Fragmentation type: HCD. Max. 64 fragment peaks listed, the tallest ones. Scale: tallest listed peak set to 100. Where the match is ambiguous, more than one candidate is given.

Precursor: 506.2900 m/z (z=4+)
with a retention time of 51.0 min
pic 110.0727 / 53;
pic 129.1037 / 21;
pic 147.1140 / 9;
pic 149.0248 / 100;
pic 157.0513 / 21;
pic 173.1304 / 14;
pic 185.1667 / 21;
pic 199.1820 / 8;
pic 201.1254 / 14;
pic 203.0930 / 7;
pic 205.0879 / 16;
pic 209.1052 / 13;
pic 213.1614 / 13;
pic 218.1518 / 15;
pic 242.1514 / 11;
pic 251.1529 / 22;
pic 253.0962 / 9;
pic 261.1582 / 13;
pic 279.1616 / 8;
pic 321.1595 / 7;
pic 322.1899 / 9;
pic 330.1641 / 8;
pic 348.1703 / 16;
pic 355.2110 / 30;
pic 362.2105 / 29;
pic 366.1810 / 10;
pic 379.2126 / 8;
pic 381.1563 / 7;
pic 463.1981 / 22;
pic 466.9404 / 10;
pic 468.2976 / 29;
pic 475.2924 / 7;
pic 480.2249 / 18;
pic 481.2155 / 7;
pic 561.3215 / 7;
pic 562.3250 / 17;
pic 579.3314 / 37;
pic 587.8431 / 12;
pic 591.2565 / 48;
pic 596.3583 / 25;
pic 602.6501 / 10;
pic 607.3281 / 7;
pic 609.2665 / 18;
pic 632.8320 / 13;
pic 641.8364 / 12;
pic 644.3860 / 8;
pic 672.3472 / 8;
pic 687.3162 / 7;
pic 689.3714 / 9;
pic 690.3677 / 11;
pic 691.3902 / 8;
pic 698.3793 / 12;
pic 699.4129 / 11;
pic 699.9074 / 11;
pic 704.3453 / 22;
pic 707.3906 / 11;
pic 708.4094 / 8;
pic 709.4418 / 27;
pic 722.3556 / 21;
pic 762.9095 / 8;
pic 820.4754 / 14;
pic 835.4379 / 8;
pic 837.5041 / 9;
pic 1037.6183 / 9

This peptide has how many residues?
17 residues in total.

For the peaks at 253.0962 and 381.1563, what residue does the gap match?
For a gap of 128.0601, the match is glutamine (Q), with residue mass 128.0586.

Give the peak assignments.
147.1140 y1
218.1518 y2
355.2110 y3
468.2976 y4
596.3583 y5
709.4418 y6
837.5041 y7
1037.6183 y9
587.8431 y10²⁺
644.3860 y11²⁺
708.4094 y12²⁺
253.0962 b2
381.1563 b3
607.3281 b5
129.1037 y1-H2O
201.1254 y2-NH3
579.3314 y5-NH3
820.4754 y7-NH3
699.4129 y12-H2O²⁺
699.9074 y12-NH3²⁺
322.1899 int(LHA)
379.2126 int(QLH)
110.0727 immonium H

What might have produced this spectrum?
HDQLLQLHSIQLQLHAK 0.99

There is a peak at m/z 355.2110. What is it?
The peak at m/z 355.2110 is the ion y3, which here means the last 3 residues (HAK), charge 1+.

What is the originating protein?
Golgi-associated PDZ and coiled-coil motif-containing protein (GOPC, Q9HD26), residues 120 to 136.

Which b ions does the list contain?
b2, b3 and b5.

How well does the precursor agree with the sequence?
From the calculated m/z, 506.2865, an error of +6.8 ppm follows.